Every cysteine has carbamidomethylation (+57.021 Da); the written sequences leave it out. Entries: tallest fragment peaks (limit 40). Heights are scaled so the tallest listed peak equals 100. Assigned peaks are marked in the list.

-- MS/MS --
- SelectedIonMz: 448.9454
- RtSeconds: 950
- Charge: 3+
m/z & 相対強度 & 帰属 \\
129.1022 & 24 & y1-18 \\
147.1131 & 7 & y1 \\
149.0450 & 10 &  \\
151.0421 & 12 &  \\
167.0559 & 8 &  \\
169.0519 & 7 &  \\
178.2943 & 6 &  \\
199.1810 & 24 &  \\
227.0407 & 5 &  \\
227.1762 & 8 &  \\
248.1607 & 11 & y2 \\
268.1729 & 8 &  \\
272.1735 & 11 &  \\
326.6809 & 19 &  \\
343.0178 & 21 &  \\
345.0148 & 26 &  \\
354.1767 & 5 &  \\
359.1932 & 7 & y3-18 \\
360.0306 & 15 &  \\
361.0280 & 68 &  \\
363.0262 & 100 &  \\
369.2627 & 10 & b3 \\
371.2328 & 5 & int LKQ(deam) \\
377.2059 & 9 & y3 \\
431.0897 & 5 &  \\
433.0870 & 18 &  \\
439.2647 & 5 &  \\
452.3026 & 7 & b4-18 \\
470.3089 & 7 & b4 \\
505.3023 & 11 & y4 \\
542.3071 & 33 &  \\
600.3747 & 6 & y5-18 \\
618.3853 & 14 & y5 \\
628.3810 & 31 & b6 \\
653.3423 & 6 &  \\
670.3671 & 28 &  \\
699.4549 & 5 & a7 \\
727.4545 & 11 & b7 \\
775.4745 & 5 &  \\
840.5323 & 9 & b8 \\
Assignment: RLVTTGVLKQ(deam)TK
Probability correct: 99%
Runners-up: -
Mods: deamidation on Q10; Mass error: +0.5 ppm; Backbone bonds with an ion: 8 of 11; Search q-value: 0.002; Protein: Histone H1.0 (H1-0, P07305); Position in protein: 74-85; Organism: Homo sapiens; Measured neutral mass: 1343.814 Da; Residues the ladder does not order: R1-V3, T5-G6

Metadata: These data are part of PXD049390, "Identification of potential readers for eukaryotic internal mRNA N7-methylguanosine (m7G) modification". Sample species: Homo sapiens. Experimental condition: strain: HepG2; material: cell lysate; extract: biotinylated RNA probe streptavidin pull-down; fraction: gel band 07. Peptides were produced with trypsin as the protease. Instrument for these spectra: Orbitrap Fusion Lumos.